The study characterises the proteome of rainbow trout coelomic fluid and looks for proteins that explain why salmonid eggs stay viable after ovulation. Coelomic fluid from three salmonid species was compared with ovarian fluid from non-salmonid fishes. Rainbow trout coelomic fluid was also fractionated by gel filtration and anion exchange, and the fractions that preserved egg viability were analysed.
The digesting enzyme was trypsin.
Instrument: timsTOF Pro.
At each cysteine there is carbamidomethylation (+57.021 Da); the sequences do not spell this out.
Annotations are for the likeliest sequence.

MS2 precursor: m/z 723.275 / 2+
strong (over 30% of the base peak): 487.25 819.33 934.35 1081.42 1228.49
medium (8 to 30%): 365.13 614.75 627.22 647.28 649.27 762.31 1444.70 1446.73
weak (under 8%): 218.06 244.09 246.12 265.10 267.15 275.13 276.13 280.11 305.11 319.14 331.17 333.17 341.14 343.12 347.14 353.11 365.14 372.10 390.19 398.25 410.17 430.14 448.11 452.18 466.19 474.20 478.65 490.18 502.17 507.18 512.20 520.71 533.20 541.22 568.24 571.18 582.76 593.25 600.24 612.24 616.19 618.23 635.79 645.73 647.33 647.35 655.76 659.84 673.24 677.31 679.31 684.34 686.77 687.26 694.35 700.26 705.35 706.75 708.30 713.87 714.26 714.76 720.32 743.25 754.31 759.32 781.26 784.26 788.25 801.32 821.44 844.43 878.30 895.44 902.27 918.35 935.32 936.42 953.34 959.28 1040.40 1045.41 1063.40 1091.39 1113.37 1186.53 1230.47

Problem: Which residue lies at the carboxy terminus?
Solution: Lysine, symbol K.

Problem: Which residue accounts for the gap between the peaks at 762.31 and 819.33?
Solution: Peak-to-peak difference 57.02; matches glycine (G), residue mass 57.02.

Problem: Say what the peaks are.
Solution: b2 at 218.06, int(GGE) at 244.09, y3 at 333.17, b3 at 365.13, y8^2 at 410.17, int(DGDC) at 448.11, y5 at 487.25, b4 at 512.20, y10^2 at 541.22, y11^2 at 614.75, b5 at 627.22, y6 at 647.28, prec-18^2 at 714.26, prec-17^2 at 714.76, y7 at 762.31, b7-18 at 781.26, y8-18 at 801.32, y8 at 819.33, y9 at 934.35, y10-18 at 1063.40, y10 at 1081.42, b10 at 1113.37, y11 at 1228.49

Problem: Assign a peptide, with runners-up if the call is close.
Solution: GCFFDGDCPGGEK
Assignment confidence: 99%
Not ruled out: none

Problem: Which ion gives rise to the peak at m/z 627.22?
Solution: The peak at m/z 627.22 is assigned to b5, which represents the first 5 residues (GCFFD), charge 1+.

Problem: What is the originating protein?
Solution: Fibroin heavy chain-like isoform X1 (LOC113065083, A0A6P6M7Z9, Carassius auratus), residues 49 to 61 (not unique: other genes encoding it, 1).

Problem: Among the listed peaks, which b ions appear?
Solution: b2, b3, b4, b5 and b10.

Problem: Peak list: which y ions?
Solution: y3, y5, y6, y7, y8, y9, y10 and y11.